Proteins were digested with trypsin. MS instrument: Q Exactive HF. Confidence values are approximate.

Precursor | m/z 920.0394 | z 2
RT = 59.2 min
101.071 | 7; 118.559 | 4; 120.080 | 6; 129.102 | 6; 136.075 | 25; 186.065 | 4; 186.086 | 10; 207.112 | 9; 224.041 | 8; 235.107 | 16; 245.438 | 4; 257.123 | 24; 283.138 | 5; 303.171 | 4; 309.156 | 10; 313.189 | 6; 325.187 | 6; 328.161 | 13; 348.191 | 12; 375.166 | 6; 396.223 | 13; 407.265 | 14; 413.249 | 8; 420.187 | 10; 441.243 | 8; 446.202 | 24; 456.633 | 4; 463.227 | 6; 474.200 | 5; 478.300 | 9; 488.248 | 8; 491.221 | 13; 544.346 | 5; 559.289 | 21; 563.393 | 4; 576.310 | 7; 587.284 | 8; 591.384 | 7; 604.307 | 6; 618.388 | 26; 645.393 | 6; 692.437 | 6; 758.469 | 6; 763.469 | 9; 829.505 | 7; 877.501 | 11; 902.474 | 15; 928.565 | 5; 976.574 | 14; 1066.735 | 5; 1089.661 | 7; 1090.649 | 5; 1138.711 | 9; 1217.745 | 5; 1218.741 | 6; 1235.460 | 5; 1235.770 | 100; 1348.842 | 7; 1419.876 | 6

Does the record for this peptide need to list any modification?
No reportable modification.

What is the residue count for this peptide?
Length: 18 residues.

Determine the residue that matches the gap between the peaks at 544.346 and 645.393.
The gap amounts to 101.047; the matching residue is threonine (T) at residue mass 101.048.

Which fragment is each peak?
101.071 is immonium Q, 129.102 is y1-18, 136.075 is immonium Y, 186.086 is GQ internal, 207.112 is a2, 235.107 is b2, 257.123 is AGQ internal, 328.161 is AGQA internal, 407.265 is PPLV internal, 420.187 is b4, 463.227 is a5, 474.200 is b5-17, 478.300 is PPLVA internal, 491.221 is b5, 544.346 is y5, 576.310 is a6, 587.284 is b6-17, 591.384 is PPLVAL internal, 604.307 is b6, 618.388 is y12^2+, 645.393 is y6, 758.469 is y7, 829.505 is y8, 928.565 is y9, 1138.711 is y11, 1217.745 is y12-18, 1218.741 is y12-17, 1235.770 is y12, 1348.842 is y13, 1419.876 is y14

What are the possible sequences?
YAGQALPPLVALTANVLK
Posterior probability: 99%

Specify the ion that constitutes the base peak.
m/z 1235.770 corresponds to y12, i.e. the last 12 residues (PPLVALTANVLK), charge 1+.

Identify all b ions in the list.
b2, b4, b5 and b6.